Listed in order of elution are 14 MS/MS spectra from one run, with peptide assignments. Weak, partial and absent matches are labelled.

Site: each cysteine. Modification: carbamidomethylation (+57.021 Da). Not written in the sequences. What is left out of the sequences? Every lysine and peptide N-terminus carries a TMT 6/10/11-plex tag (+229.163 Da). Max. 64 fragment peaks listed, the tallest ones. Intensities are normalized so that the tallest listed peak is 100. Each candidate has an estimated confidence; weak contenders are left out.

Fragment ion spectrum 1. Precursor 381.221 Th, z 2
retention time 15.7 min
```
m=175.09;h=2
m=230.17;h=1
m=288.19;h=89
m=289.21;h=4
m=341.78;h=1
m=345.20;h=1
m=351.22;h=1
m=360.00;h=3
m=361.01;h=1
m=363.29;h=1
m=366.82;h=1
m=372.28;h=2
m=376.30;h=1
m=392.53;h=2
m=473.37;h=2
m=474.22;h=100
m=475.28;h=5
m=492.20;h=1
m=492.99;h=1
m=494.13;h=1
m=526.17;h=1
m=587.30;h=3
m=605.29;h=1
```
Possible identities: unknown

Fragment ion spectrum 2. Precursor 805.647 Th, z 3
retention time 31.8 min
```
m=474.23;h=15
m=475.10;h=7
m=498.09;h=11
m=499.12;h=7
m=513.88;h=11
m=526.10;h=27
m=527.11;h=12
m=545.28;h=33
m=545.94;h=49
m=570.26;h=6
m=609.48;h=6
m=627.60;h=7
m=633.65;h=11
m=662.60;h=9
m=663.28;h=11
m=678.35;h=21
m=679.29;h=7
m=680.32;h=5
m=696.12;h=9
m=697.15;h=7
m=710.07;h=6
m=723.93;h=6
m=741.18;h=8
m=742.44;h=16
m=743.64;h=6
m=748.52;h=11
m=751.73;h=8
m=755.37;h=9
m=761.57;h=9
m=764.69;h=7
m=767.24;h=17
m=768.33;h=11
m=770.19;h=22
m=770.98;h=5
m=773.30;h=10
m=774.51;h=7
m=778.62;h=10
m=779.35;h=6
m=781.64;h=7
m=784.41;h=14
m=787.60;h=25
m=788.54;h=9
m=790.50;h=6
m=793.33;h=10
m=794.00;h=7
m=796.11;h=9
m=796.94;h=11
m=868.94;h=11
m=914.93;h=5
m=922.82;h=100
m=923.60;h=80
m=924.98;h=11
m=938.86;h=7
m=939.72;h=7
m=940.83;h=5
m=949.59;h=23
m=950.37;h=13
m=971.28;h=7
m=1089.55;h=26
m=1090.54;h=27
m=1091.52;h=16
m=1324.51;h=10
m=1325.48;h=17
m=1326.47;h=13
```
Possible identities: not identified

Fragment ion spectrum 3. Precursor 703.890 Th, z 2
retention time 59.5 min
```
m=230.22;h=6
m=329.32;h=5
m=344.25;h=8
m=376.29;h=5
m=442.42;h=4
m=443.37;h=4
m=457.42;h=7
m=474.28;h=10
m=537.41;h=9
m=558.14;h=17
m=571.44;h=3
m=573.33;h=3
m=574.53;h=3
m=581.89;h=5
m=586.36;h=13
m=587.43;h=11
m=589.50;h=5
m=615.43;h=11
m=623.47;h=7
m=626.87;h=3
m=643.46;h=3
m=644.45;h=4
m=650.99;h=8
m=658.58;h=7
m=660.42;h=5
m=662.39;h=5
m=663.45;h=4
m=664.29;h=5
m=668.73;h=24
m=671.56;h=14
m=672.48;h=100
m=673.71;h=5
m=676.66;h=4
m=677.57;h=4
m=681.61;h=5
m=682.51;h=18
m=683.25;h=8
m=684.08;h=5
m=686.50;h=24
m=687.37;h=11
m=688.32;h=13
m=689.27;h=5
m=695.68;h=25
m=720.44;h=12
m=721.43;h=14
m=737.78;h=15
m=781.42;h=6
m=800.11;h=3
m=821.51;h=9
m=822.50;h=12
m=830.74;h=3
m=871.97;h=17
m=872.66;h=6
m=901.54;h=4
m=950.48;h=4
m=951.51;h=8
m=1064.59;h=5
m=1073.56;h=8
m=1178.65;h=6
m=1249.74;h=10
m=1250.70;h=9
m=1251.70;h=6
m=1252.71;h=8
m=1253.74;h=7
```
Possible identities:
1. NLETPSCK (0.90)
Peak identities:
| m/z | ion |
|---|---|
| 376.29 | y1 |
| 623.47 | y3 |
| 720.44 | y4 |
| 821.51 | y5 |
| 950.48 | y6 |
| 344.25 | b1 |
| 457.42 | b2 |
| 586.36 | b3 |
| 695.68 | p-NH3 2+ |

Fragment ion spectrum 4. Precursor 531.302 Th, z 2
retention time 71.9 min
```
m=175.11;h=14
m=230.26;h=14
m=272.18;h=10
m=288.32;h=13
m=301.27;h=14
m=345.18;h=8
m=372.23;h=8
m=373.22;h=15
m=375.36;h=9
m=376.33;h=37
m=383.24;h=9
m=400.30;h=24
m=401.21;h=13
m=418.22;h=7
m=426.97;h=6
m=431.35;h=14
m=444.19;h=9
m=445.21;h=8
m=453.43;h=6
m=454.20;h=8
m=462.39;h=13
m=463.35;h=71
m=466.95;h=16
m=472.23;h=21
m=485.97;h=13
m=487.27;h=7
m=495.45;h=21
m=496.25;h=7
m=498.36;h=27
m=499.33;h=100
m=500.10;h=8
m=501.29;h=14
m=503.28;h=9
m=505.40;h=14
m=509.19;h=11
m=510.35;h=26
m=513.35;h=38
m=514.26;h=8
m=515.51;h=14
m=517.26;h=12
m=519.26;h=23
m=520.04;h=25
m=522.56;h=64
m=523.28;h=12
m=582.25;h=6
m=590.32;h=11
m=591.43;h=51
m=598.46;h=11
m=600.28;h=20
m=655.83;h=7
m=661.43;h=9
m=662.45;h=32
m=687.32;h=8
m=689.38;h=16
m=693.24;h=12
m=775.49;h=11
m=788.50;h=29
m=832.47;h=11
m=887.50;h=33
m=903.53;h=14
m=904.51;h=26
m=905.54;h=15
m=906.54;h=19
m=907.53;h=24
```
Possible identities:
1. ACEVVVR (0.50)
2. GLECVVR (0.10)
3. AAMPSTVR (0.10)
Peak identities for the leading candidate:
| m/z | ion |
|---|---|
| 175.11 | y1 |
| 373.22 | y3 |
| 472.23 | y4 |
| 301.27 | b1 |
| 590.32 | b3 |
| 689.38 | b4 |
| 788.50 | b5 |
| 887.50 | b6 |
| 454.20 | y4-H2O |
| 372.23 | y6-H2O 2+ |
| 522.56 | p-H2O 2+ |

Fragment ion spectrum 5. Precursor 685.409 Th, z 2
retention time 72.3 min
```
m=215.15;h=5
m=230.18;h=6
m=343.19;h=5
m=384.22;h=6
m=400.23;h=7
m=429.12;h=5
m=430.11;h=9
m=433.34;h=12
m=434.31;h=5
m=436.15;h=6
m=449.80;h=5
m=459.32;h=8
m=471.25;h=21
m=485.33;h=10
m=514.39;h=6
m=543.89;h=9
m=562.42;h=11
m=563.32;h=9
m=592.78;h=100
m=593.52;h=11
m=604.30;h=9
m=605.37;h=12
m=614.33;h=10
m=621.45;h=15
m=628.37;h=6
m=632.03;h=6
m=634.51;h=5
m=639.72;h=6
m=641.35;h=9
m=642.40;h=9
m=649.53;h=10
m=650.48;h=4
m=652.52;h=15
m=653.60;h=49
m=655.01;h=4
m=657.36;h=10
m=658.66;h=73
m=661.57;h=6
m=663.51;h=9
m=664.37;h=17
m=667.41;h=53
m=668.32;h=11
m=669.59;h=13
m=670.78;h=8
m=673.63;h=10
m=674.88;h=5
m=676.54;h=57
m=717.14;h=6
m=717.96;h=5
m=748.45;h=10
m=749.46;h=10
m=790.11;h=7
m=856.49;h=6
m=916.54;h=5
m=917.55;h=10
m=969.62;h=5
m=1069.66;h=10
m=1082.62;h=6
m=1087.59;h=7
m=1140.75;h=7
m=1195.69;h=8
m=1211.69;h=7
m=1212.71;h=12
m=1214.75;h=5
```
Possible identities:
1. AGGVQQQALLR (0.60)
Peak identities:
| m/z | ion |
|---|---|
| 856.49 | y7 |
| 1069.66 | y10 |
| 514.39 | b4 |
| 642.40 | b5 |
| 969.62 | b8 |
| 1082.62 | b9 |
| 1195.69 | b10 |
| 384.22 | y3-NH3 |
| 614.33 | a5 |
| 676.54 | p-H2O 2+ |

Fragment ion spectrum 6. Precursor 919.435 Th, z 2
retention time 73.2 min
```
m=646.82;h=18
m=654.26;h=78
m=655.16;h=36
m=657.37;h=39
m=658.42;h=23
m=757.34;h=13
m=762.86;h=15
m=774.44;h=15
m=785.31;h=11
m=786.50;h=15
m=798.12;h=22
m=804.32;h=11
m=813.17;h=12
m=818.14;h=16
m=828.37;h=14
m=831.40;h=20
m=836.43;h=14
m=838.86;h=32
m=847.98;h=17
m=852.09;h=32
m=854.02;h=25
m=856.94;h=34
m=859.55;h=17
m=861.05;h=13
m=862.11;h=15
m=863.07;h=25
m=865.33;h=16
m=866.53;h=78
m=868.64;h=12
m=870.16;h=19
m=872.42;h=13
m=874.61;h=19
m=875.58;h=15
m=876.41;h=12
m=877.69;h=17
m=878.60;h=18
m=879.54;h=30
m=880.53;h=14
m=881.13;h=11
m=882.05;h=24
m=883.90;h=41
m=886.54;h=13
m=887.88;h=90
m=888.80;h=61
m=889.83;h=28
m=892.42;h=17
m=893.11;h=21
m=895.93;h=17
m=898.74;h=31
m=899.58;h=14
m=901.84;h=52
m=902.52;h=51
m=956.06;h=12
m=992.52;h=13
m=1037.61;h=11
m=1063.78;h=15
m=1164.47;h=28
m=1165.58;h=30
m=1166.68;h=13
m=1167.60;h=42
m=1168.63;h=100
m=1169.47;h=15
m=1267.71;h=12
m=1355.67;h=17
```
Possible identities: no peptide assigned

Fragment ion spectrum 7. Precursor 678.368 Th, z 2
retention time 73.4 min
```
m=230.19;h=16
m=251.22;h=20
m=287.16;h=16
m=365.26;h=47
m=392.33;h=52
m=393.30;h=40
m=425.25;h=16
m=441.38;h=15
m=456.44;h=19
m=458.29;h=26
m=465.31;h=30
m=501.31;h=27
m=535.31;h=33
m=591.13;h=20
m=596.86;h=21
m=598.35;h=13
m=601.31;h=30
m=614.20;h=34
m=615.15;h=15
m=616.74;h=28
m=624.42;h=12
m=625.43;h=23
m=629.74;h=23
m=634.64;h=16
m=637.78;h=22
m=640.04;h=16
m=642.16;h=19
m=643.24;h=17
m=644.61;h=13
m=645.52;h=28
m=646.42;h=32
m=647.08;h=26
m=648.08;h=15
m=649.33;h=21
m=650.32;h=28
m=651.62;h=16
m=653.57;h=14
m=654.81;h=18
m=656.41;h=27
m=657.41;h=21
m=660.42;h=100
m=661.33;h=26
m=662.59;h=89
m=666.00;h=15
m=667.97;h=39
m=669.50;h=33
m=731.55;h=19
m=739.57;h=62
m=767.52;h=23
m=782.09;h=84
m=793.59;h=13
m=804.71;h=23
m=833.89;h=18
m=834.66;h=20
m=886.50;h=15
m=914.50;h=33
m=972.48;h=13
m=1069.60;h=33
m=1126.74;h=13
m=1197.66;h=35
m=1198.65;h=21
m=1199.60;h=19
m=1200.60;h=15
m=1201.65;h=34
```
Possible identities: no confident match

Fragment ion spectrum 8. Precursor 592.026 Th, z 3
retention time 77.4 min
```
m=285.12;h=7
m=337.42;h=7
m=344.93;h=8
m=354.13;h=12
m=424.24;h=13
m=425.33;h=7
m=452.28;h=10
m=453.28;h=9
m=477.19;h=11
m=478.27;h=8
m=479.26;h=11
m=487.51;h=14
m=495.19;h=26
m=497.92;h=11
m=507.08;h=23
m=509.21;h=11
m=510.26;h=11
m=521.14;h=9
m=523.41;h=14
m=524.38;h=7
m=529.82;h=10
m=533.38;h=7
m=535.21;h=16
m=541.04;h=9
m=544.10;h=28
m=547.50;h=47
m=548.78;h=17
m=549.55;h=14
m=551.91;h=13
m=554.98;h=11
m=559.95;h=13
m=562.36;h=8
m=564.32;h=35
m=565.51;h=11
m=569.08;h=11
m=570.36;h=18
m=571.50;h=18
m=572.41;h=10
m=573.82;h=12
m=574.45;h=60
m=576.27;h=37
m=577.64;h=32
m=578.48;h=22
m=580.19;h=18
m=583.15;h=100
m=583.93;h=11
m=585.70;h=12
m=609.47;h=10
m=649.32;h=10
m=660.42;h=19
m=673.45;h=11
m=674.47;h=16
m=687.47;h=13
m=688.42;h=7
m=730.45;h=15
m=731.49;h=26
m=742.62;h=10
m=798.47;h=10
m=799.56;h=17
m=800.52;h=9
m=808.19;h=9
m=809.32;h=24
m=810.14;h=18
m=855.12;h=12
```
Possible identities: no confident match

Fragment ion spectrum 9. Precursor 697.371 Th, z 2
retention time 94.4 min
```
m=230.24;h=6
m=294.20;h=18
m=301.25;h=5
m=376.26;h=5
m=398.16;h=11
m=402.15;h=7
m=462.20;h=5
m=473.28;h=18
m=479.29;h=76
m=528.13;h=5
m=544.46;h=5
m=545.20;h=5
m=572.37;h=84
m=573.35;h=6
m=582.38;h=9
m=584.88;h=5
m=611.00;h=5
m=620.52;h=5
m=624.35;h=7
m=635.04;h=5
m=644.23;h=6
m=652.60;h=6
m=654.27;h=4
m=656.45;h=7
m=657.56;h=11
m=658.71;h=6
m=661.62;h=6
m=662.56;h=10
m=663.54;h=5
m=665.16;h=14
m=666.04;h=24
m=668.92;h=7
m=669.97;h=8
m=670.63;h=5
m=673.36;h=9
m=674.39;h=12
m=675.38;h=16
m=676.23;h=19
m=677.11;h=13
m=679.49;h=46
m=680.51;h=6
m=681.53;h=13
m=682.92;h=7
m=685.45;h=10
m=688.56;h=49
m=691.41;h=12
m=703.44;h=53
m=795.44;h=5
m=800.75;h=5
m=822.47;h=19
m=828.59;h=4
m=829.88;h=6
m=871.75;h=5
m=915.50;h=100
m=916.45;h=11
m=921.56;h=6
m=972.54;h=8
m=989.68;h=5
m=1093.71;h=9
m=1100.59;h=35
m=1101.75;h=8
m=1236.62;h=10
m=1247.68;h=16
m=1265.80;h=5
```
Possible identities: no reliable match

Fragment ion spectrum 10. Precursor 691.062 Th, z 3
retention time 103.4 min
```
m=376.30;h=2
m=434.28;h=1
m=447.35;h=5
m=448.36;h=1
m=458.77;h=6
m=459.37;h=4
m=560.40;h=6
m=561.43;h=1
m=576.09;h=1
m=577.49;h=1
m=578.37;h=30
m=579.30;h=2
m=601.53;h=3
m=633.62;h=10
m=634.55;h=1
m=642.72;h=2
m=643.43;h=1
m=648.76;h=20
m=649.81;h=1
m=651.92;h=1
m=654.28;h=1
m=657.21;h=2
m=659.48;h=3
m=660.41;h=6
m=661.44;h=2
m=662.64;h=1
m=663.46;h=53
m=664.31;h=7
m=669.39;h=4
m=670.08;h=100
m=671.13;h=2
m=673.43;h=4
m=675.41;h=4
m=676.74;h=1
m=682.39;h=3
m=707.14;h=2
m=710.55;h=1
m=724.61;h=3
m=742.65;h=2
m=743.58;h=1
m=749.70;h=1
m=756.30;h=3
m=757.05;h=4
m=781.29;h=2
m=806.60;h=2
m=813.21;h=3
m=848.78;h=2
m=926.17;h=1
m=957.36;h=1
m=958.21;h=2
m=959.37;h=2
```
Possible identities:
1. KLTDSM(+15.99)DM(+15.99)VLAK (0.99)
Peak identities:
| m/z | ion |
|---|---|
| 376.30 | y1 |
| 447.35 | y2 |
| 560.40 | y3 |
| 659.48 | y4 |
| 806.60 | y5 |
| 578.37 | y8 2+ |
| 458.77 | b4 2+ |
| 633.62 | b7 2+ |
| 813.21 | b10 2+ |
| 448.36 | y2 isotope |
| 561.43 | y3 isotope |

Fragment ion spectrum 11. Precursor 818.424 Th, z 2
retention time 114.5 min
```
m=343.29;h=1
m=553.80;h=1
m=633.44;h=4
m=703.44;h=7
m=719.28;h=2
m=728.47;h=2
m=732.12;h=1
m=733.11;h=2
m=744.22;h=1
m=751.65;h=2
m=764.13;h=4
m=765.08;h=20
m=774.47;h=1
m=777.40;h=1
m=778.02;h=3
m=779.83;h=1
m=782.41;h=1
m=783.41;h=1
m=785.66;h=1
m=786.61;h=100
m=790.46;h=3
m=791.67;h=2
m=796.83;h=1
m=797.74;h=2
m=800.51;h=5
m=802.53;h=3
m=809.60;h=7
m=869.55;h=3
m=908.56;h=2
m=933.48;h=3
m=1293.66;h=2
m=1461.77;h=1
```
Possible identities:
1. IMNDQQM(+15.99)LLER (0.90)
Peak identities:
| m/z | ion |
|---|---|
| 933.48 | y7 |
| 703.44 | b4 |
| 1461.77 | b10 |
| 809.60 | p-H2O 2+ |

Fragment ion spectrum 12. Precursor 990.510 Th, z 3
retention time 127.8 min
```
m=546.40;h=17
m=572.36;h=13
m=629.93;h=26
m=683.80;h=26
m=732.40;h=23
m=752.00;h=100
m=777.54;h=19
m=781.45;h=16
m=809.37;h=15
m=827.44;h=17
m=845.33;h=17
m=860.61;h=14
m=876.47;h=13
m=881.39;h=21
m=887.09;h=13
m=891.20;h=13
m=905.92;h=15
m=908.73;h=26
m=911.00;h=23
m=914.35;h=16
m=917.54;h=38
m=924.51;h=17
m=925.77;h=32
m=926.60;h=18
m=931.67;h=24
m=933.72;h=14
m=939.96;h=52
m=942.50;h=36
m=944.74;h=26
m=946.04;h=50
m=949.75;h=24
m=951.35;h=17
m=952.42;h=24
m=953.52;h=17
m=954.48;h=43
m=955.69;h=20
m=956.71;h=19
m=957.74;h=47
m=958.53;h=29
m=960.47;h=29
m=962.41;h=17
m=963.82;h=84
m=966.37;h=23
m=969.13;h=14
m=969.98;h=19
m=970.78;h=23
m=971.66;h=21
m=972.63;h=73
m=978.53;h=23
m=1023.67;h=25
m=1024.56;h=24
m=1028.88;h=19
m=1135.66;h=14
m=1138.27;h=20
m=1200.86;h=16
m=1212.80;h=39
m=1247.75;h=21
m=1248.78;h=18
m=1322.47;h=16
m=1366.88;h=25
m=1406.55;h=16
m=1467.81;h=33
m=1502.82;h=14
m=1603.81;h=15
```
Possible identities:
1. LLNSTNRDDEDTPPNSPNVDLGK (0.55)
Peak identities:
| m/z | ion |
|---|---|
| 546.40 | y3 |
| 1366.88 | y11 |
| 683.80 | y11 2+ |
| 1467.81 | y12 |
| 914.35 | y15 2+ |
| 1200.86 | y20 2+ |
| 572.36 | b8 2+ |
| 629.93 | b9 2+ |
| 1502.82 | b11 |
| 752.00 | b11 2+ |
| 1603.81 | b12 |
| 1212.80 | b20 2+ |

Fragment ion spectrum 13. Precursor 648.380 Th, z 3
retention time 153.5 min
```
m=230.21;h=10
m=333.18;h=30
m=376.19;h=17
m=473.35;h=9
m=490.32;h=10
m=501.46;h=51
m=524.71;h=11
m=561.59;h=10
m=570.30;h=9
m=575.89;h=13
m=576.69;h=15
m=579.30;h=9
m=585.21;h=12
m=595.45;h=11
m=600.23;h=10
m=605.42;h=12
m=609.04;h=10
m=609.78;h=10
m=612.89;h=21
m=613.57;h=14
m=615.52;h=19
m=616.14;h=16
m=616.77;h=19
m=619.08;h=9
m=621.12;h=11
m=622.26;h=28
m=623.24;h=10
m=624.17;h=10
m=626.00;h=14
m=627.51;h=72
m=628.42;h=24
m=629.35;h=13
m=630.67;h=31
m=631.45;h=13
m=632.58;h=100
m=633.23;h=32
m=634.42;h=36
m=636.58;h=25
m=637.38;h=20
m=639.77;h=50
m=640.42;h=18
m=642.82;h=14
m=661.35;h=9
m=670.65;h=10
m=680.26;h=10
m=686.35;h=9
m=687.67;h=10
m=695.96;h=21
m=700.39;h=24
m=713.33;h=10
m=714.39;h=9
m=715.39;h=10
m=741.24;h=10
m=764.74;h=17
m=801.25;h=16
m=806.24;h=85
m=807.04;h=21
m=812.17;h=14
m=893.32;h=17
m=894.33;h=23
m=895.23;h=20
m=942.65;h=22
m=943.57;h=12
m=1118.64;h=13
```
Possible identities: unknown

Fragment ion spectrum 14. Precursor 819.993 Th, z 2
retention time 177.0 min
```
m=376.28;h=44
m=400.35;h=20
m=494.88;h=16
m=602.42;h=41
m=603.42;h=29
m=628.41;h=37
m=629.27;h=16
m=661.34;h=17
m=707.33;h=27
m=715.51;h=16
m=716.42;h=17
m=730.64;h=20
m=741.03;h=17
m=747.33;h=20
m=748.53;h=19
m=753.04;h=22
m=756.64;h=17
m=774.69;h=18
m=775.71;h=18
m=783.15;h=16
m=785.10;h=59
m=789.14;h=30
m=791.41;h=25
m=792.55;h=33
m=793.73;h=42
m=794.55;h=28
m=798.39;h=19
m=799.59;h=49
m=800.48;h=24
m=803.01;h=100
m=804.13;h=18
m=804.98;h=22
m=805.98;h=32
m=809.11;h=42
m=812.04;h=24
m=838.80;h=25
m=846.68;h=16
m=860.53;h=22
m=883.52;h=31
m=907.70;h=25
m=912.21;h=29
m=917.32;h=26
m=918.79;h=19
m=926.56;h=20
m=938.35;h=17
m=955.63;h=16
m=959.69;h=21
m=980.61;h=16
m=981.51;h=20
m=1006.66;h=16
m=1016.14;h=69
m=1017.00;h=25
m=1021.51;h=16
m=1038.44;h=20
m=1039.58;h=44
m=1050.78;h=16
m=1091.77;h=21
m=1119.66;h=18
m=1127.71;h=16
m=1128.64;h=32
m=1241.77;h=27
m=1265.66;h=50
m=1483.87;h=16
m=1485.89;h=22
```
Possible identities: no confident match

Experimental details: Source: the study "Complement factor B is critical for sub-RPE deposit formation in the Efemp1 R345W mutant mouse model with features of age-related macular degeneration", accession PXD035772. This sample is of Mus musculus origin. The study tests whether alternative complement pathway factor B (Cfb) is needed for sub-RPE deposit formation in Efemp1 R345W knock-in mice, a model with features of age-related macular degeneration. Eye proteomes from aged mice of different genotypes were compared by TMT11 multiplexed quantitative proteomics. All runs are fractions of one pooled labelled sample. Proteolytic enzyme: trypsin. The measurements used Orbitrap Fusion Lumos as the mass spectrometer and CID for fragmentation. Low-resolution MS/MS; allow 0.5 m/z on fragment masses.